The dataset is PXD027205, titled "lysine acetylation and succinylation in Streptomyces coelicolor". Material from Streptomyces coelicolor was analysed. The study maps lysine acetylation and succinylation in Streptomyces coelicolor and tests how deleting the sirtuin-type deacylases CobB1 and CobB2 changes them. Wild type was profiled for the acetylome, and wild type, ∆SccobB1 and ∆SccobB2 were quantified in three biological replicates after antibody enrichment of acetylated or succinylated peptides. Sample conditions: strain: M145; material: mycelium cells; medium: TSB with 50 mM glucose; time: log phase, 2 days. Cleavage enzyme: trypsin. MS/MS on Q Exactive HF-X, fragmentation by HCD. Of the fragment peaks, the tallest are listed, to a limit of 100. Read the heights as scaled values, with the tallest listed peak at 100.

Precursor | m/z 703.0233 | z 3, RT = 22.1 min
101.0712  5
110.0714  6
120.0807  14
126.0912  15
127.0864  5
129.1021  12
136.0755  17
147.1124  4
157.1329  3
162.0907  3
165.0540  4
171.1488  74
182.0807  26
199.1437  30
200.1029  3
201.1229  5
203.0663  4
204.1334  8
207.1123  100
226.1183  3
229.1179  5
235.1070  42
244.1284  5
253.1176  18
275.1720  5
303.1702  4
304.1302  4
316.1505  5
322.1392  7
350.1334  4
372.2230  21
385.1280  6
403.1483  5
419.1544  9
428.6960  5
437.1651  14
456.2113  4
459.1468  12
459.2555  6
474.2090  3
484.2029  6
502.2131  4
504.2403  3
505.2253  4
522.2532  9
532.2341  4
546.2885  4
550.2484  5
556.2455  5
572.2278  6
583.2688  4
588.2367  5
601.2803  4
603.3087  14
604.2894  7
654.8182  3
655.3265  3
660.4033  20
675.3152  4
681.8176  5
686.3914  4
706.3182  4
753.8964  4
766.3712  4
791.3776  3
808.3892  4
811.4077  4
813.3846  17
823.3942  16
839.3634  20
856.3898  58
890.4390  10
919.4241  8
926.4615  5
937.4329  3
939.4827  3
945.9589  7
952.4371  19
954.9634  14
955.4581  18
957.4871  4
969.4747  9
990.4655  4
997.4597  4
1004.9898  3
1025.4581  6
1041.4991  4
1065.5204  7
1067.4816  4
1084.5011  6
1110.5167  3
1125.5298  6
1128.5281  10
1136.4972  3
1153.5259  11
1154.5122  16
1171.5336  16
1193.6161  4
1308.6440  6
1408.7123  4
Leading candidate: VVEGTDVVDKIEGYGSSPAGK
Posterior probability: 0.99
Alternatives: n/a
Calculated monoisotopic mass: 2106.0481 Da
Error: -0.0 ppm
Explained intensity: 34%
Bonds covered: 17 of 20
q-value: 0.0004
Organism: Streptomyces coelicolor
Order taken from the database: G4-T5
Identified fragments: {"y1-H2O+": 129.1021, "Y immonium": 136.0755, "y1+": 147.1124, "a2+": 171.1488, "b2+": 199.1437, "y2+": 204.1334, "int PAG": 226.1183, "y3+": 275.1720, "int TDV": 316.1505, "int EGY": 350.1334, "y4+": 372.2230, "int EGTD": 403.1483, "y5+": 459.2555, "y6+": 546.2885, "b6-H2O+": 583.2688, "b6+": 601.2803, "y7+": 603.3087, "y13++": 654.8182, "y15++": 753.8964, "y8+": 766.3712, "y16++": 811.4077, "y9+": 823.3942, "y18++": 890.4390, "y19-H2O++": 945.9589, "y10+": 952.4371, "y19++": 954.9634, "y19++ isotope": 955.4581, "y11+": 1065.5204, "y12+": 1193.6161, "y13+": 1308.6440}